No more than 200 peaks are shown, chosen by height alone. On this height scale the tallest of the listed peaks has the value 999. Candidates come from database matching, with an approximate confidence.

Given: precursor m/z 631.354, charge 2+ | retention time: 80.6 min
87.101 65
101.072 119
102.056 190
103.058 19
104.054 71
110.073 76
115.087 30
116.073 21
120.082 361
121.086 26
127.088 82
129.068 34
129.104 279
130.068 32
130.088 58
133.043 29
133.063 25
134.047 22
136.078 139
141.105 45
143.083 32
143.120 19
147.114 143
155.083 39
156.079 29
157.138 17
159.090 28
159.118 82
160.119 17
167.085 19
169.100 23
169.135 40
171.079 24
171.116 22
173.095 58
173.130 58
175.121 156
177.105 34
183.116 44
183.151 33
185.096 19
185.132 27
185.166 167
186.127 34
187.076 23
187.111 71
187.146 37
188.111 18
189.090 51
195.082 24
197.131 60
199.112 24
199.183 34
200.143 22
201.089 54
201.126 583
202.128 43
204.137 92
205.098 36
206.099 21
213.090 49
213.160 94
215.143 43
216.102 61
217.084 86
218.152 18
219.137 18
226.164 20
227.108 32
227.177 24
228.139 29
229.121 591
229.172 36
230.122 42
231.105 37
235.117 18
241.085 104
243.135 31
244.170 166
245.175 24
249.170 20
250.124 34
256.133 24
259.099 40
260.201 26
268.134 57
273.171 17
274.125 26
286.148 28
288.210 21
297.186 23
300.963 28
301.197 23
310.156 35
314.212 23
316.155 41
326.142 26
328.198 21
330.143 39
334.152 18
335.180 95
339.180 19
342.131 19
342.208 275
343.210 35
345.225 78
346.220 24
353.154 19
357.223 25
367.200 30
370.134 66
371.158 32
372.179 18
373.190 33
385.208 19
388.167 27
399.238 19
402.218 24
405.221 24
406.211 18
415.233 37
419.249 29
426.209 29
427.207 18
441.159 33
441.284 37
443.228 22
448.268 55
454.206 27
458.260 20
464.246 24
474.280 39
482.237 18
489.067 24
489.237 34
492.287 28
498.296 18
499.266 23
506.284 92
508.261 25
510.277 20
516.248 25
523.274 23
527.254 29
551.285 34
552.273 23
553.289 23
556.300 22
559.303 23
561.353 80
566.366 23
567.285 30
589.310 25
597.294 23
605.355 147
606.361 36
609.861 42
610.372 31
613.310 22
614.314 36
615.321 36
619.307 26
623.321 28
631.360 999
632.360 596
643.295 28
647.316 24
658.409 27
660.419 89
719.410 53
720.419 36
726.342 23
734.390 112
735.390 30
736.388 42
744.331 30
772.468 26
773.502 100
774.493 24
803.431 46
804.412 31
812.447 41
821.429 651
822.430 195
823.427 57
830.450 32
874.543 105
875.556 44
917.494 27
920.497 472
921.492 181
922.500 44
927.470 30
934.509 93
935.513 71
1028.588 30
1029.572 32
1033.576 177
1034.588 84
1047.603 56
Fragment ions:
175.12 y1 +R
288.21 y2 +I
419.25 y3 +M
506.28 y4 +S
605.36 y5 +V
734.39 y6 +E
821.43 y7 +S
920.50 y8 +V
1033.58 y9 +I
229.12 b2 +DI
342.21 b3 +I
441.28 b4 +V
402.22 y3-17
803.43 y7-18
804.41 y7-17
201.13 a2
314.21 a3
316.16 internal VSE
102.06 imm(E)
104.05 imm(M)
103.06 imm(E) isotope
202.13 a2 isotope
343.21 b3 isotope
606.36 y5 isotope
735.39 y6 isotope
822.43 y7 isotope
823.43 y7 2nd isotope
1034.59 y9 isotope
Call: DIIVSEVSMIR
P(correct): 0.99
Modified residues: none
Chemical formula: C54H96N14O18S
Intensity explained: 32%
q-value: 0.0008
From protein: DNA-directed RNA polymerase II subunit RPB2 (POLR2B, P30876)
Residues: 595-605
Organism: Homo sapiens
Measured neutral mass: 1260.693 Da
Peptide ends: one end was not made by the enzyme
Residues the ladder does not order: D1-I2

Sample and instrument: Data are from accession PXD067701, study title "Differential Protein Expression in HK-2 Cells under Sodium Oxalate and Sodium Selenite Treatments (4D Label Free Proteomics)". The sample originates from Homo sapiens. Peptides were generated by digestion with trypsin. Recorded with HCD fragmentation (instrument: Q Exactive).